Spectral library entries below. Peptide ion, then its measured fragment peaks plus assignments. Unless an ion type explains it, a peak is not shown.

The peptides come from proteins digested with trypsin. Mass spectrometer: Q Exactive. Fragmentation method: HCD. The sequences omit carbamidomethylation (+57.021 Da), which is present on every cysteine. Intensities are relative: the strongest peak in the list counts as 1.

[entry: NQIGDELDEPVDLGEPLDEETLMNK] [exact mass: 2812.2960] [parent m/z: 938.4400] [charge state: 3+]
1189.576,1.000 y10
312.155,0.932 PVD internal
243.108,0.521 b2
595.291,0.463 y10²⁺
979.439,0.326 y8
1014.434,0.326 b9
261.155,0.316 y2
326.171,0.306 EPV internal
1375.640,0.302 y12
392.196,0.293 y3
356.192,0.262 b3
211.144,0.224 PL internal
201.123,0.215 LD-CO internal
997.407,0.211 b9-NH3
229.118,0.208 LD internal
197.128,0.206 PV internal
606.327,0.201 y5
455.213,0.182 LDEP internal
505.280,0.175 y4
885.391,0.174 b8
1092.525,0.173 y9
226.082,0.171 b2-NH3
1325.584,0.167 b12
245.077,0.165 DE internal
244.129,0.164 y2-NH3
584.258,0.159 PLDEE internal
611.304,0.151 PVDLGE internal
415.181,0.150 IGDE internal
864.409,0.141 y7
286.139,0.133 IGD internal
685.304,0.133 PLDEET internal
657.280,0.133 b6
482.261,0.112 PVDLG internal
996.423,0.111 b9-H2O
209.092,0.102 EP-H2O internal
735.374,0.100 y6
1318.618,0.097 y11
425.238,0.096 PVDL internal
300.155,0.091 LGE internal
770.368,0.090 b7
358.160,0.082 DEL internal
1603.757,0.077 y14
227.102,0.077 EP internal
339.166,0.074 b3-NH3
342.129,0.073 DEP internal
528.236,0.071 b5
753.340,0.070 b7-NH3
302.099,0.070 GDE internal
284.124,0.069 GEP internal
215.139,0.068 TL internal
640.255,0.063 b6-NH3
441.196,0.062 DEPV internal
1172.564,0.062 y10-H2O 13C
1171.567,0.061 y10-H2O
1488.725,0.057 y13
243.134,0.053 EL internal
374.119,0.052 DEE internal
$$$$
Reliability: 99%

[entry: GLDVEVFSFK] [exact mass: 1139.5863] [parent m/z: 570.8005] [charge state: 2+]
143.118,1.000 a2
86.097,0.821 immonium L/I
171.113,0.324 b2
286.140,0.301 b3
120.081,0.211 immonium F
187.108,0.198 DV-CO internal
756.392,0.187 y6
970.489,0.179 y8
129.102,0.169 y1-H2O
84.081,0.157 immonium K-NH3
147.113,0.156 y1
381.213,0.149 y3
528.281,0.147 y4
294.181,0.115 y2
229.118,0.099 LD internal
627.351,0.096 y5
344.145,0.091 DVE internal
215.103,0.086 DV internal
130.086,0.081 y1-NH3
855.462,0.060 y7
443.214,0.055 DVEV internal
201.124,0.051 LD-CO internal
102.055,0.047 immonium E
84.045,0.045 immonium E-H2O
334.175,0.029 VFS internal
328.186,0.028 LDV internal
207.113,0.016 FS-CO internal
510.270,0.016 y4-H2O
562.292,0.015 prec-NH3²⁺
235.107,0.015 FS internal
217.097,0.012 FS-H2O internal
561.790,0.010 prec-H2O²⁺
$$$$
Reliability: 99%

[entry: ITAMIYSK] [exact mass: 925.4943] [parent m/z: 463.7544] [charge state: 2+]
86.097,1.000 immonium L/I
187.144,0.135 a2
129.102,0.088 y1-H2O
397.207,0.079 y3
147.113,0.063 y1
234.144,0.063 y2
215.139,0.061 b2
84.081,0.059 immonium K-NH3
136.076,0.056 immonium Y
712.368,0.052 y6
197.128,0.045 b2-H2O
304.132,0.042 TAM internal
203.085,0.039 AM internal
813.416,0.037 y7
130.086,0.035 y1-NH3
104.053,0.032 immonium M
316.168,0.031 AMI internal
173.092,0.030 TA internal
74.061,0.029 immonium T
145.097,0.025 TA-CO internal
268.165,0.021 b3-H2O
510.291,0.020 y4
417.216,0.018 b4
641.331,0.015 y5
217.137,0.012 MI-CO internal
245.131,0.011 MI internal
$$$$
Reliability: 99%

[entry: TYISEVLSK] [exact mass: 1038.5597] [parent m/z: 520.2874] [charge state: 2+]
237.123,1.000 a2
86.097,0.255 immonium L/I
265.118,0.227 b2
775.455,0.221 y7
662.371,0.189 y6
136.076,0.168 immonium Y
234.145,0.105 y2
347.229,0.095 y3
316.150,0.091 SEV internal
429.234,0.072 ISEV internal
74.061,0.069 a1
129.102,0.055 y1-H2O
147.113,0.050 y1
72.081,0.048 immonium V
446.297,0.043 y4
217.082,0.041 SE internal
330.166,0.040 ISE internal
84.081,0.036 immonium K-NH3
84.045,0.035 immonium E-H2O
312.155,0.034 ISE-H2O internal
201.123,0.030 IS internal
575.339,0.023 y5
130.086,0.022 y1-NH3
173.128,0.021 IS-CO internal
216.134,0.019 y2-H2O
102.055,0.016 immonium E
757.447,0.016 y7-H2O
183.113,0.015 IS-H2O internal
185.165,0.012 VL-CO internal
213.160,0.012 VL internal
229.118,0.011 EV internal
$$$$
Reliability: 99%

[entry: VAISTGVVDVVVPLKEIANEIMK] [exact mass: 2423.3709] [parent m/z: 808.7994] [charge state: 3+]
1285.718,1.000 y11
171.113,0.708 b2
314.170,0.427 VVD internal
1071.599,0.331 y20²⁺ 13C
413.239,0.302 VVDV internal
1384.784,0.297 y12
345.177,0.224 STGV internal
1484.857,0.213 y13 13C
284.196,0.199 b3
1071.099,0.198 y20²⁺
278.153,0.196 y2
643.362,0.189 y11²⁺
1483.855,0.188 y13
977.566,0.167 y18²⁺ 13C
339.238,0.167 PLK internal
899.013,0.148 y16²⁺
1008.573,0.137 b20-H2O²⁺
1697.950,0.133 y15
258.144,0.129 TGV internal
371.191,0.129 GVVD internal
468.281,0.128 PLKE internal
705.359,0.124 y6
947.484,0.122 y8
256.165,0.113 GVV internal
1027.582,0.110 y19²⁺
977.056,0.098 y18²⁺
$$$$
Reliability: 99%